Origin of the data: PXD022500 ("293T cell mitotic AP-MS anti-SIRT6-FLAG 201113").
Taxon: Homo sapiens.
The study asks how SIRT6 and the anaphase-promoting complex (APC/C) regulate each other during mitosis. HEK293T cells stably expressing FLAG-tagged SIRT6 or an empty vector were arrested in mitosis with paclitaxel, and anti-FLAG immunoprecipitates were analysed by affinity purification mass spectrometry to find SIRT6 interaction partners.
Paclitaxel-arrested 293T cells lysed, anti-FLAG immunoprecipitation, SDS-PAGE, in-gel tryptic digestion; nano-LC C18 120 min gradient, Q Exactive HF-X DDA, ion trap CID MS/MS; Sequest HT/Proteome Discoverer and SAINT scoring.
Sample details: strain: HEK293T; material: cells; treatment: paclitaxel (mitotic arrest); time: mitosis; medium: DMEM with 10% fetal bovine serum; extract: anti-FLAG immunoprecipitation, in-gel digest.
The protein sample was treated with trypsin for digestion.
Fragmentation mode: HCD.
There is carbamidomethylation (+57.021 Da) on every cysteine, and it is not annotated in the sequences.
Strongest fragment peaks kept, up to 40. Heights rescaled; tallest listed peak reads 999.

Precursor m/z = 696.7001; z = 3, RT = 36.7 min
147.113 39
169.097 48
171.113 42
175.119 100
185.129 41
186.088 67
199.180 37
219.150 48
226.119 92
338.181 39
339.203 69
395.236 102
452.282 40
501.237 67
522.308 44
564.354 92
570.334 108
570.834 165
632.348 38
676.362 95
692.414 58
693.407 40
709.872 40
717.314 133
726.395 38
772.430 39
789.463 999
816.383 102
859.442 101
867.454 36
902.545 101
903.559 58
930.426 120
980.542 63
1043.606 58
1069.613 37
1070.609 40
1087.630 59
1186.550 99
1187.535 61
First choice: KSNNGTDVNAGQIPQLLYR [confident]
Theoretical neutral mass: 2087.0760 Da
Precursor error: +1.2 ppm
Backbone bonds with an ion: 11 of 18
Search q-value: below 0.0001
Protein: E3 ubiquitin-protein ligase MYCBP2 (MYCBP2, O75592)
Observed mass: 2087.078 Da
Marked peaks: 175.119 -> y1; 338.181 -> y2; 564.354 -> y4; 692.414 -> y5; 789.463 -> y6; 395.236 -> y6++; 902.545 -> y7; 1087.630 -> y9; 501.237 -> b5; 717.314 -> b7; 816.383 -> b8; 930.426 -> b9; 1186.550 -> b12; 772.430 -> y6-NH3; 1070.609 -> y9-NH3; 867.454 -> b17-NH3++; 186.088 -> internal NA; 226.119 -> internal PQ; 339.203 -> internal QIP